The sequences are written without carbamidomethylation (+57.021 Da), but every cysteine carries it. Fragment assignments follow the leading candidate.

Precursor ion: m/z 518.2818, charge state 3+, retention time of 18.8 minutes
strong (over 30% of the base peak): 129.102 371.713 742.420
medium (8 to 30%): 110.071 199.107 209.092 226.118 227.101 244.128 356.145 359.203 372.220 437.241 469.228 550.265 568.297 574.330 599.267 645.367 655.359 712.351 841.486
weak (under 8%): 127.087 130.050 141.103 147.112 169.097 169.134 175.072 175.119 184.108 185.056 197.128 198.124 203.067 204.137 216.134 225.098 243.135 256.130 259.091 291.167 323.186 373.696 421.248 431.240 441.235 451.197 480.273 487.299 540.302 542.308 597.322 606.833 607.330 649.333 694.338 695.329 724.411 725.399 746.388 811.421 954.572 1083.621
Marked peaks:
- internal PA-CO, 141.10
- internal PA, 169.10
- internal VP-CO, 169.13
- y1, 175.12
- internal VP, 197.13
- a2, 216.13
- b2-H2O, 226.12
- b2-NH3, 227.10
- internal EI, 243.14
- b2, 244.13
- internal PAS, 256.13
- internal EE, 259.09
- y6^2, 323.19
- internal PEE, 356.15
- y3, 359.20
- y7^2, 371.71
- y8^2, 421.25
- y12^3, 437.24
- internal PEEI, 469.23
- y4, 487.30
- y10^2, 542.31
- internal PEEIV, 568.30
- y5, 574.33
- b5, 599.27
- y11^2, 606.83
- y11^2 13C, 607.33
- y6, 645.37
- y12^2, 655.36
- b6-H2O, 694.34
- b6-NH3, 695.33
- b6, 712.35
- y7-H2O, 724.41
- y7-NH3, 725.40
- y7, 742.42
- b7, 811.42
- y8, 841.49
- y9, 954.57
- y10, 1083.62
Sequence: DKPEEIVPASKPSR
Probability: 98%
Not ruled out: n/a
PTMs: none; Molecular formula: C67H113N19O23; Calculated mass: 1551.8257 Da; Error: -1.4 ppm; Share of listed intensity explained: 70%; Measured neutral mass: 1551.824 Da

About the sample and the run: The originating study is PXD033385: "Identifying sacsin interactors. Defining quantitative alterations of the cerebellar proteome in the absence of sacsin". The study covers Homo sapiens and Mus musculus. Conditions of this sample: strain: C57BL/6; material: cerebellum; genotype: wild type; extract: whole tissue lysate (8 M urea); method: Orbitrap Exploris 480. Digestion protease: trypsin. Fragmentation mode: HCD.